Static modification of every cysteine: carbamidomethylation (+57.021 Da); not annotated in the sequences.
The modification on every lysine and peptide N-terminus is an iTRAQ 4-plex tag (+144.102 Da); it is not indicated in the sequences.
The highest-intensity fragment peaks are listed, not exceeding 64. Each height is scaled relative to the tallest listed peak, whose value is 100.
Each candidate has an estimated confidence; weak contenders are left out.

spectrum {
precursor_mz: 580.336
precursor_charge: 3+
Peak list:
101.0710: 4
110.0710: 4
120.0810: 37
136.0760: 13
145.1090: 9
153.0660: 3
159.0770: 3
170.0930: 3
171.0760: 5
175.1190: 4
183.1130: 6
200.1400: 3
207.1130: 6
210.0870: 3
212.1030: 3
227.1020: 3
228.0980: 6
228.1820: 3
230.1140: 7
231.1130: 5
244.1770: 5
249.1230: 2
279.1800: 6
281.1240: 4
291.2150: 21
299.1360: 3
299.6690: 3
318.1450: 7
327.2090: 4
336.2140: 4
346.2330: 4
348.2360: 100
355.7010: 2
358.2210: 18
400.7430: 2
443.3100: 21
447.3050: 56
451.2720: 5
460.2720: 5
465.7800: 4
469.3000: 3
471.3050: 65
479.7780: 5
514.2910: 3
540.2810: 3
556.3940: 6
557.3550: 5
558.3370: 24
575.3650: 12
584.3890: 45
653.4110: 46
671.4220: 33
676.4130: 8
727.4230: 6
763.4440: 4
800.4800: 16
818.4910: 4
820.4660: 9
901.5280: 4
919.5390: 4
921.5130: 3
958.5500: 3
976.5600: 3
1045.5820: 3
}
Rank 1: VNLLSFTGSTQVGK - 99%
Formula: C72[13C]6H131N19[15N]2O23
Monoisotopic mass: 1737.9869 Da
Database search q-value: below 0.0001
From protein: Alpha-aminoadipic semialdehyde dehydrogenase (Aldh7a1, Q9DBF1)
Protein positions: 267-280
Organism: Mus musculus
Neutral mass: 1737.986 Da
Labelled peaks:
imm(Q): 101.0710
imm(F): 120.0810
intact tag: 145.1090
int(TG): 159.0770
int(TQ-H2O): 212.1030
int(TQ): 230.1140
int(FT-H2O): 231.1130
b1: 244.1770
int(FT): 249.1230
y1: 291.2150
y2: 348.2360
b2: 358.2210
a3: 443.3100
y3: 447.3050
b3: 471.3050
a4: 556.3940
y4-H2O: 557.3550
y4-NH3: 558.3370
y4: 575.3650
b4: 584.3890
b5-H2O: 653.4110
b5: 671.4220
y5: 676.4130
y6: 763.4440
b6-H2O: 800.4800
b6: 818.4910
y7: 820.4660
b7-H2O: 901.5280
b7: 919.5390
y8: 921.5130
b8-H2O: 958.5500
b8: 976.5600
b9-H2O: 1045.5820

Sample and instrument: The origin of the sample is Mus musculus. Recorded for this sample: material: sperm; itraq mix: Cmtm4 knockout and wild type. The digesting enzyme was trypsin. Mass spectrometer used: Q Exactive.